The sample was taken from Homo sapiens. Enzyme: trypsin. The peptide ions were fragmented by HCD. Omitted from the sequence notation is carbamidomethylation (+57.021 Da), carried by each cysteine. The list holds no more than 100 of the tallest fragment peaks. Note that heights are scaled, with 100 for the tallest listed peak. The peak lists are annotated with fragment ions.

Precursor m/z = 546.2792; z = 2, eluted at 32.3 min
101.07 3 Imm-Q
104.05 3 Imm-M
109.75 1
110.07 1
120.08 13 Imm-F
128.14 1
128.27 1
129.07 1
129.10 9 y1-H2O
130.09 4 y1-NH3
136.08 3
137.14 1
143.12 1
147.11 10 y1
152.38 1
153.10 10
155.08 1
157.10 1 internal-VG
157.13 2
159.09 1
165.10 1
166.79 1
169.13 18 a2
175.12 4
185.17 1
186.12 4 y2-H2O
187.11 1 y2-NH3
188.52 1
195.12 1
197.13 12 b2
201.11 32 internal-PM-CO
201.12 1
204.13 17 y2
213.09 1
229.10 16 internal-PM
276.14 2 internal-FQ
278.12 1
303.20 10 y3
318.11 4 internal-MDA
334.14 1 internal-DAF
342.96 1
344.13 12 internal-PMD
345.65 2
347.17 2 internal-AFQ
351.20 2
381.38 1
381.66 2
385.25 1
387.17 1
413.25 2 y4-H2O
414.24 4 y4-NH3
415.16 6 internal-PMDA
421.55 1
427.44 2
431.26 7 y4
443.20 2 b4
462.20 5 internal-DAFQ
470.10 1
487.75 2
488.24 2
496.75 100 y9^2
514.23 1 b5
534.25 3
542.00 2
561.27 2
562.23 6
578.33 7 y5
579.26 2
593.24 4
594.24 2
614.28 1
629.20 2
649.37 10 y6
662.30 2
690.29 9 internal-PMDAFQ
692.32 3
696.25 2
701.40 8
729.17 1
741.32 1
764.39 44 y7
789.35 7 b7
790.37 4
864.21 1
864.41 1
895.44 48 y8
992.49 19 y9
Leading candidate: VPMDAFQVGK
Confidence in the match: high
Competing matches: nothing close
PTMs: none | Chemical formula: C49H78N12O14S | Precursor error: -3.9 ppm | Cleavages seen: 9 of 9 | Source protein: Thyroid peroxidase (TPO, P07202) | Position in protein: 704-713 | Organism: Homo sapiens | Neutral mass: 1090.544 Da | Order taken from the database: none